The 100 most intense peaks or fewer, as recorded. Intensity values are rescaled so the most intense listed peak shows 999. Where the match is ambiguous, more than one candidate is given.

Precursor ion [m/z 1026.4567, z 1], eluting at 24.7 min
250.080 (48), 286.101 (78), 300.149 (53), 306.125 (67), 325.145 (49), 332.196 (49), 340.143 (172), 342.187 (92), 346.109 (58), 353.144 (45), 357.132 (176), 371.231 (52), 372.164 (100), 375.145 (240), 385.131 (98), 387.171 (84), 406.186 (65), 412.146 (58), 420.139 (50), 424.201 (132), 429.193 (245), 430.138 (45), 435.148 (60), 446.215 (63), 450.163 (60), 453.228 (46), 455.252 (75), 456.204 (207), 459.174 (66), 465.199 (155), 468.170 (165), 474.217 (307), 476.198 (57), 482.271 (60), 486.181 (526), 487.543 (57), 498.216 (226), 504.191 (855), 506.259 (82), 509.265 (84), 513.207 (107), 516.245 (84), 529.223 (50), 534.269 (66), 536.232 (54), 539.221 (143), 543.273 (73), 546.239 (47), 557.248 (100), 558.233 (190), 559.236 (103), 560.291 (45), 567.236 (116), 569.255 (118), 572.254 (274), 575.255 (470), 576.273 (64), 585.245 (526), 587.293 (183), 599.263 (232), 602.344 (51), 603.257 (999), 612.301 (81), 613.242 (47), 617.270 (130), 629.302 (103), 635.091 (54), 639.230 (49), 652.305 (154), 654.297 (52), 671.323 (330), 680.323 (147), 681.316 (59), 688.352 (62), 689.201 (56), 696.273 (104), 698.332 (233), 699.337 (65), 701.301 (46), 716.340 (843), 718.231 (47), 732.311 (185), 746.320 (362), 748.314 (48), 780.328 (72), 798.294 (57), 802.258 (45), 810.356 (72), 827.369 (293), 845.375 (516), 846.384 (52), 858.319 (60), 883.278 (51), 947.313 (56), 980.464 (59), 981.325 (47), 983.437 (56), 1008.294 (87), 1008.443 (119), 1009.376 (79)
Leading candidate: ESSAEVLEY (confidence 0.99)
Mods: none
Elemental formula: C44H67N9O19
Theoretical neutral mass: 1025.4553 Da
Precursor mass error: -5.7 ppm
Intensity explained: 45%
Measured neutral mass: 1025.449 Da
Residues whose order the peaks leave open: E1-S2, S3-A4
Annotated peaks: 300.149 = int(AEV), 357.132 = b4-H2O, 375.145 = b4, 406.186 = y3-H2O, 424.201 = y3, 476.198 = a5, 486.181 = b5-H2O, 504.191 = b5, 575.255 = a6, 585.245 = b6-H2O, 603.257 = b6, 652.305 = y5, 698.332 = b7-H2O, 699.337 = b7-H2O isotope, 716.340 = b7, 810.356 = y7, 827.369 = b8-H2O, 845.375 = b8, 846.384 = b8 isotope, 1008.443 = prec-H2O

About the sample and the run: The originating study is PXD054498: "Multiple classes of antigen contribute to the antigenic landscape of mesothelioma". Source organism: Homo sapiens. Recorded for this sample: material: pleural effusion cells; clinical group: epithelioid malignant pleural mesothelioma; extract: HLA class I peptides (W6/32 immunoprecipitation). Undigested sample; no protease applied. Measurements were performed with Bruker Daltonics timsTOF series as the instrument.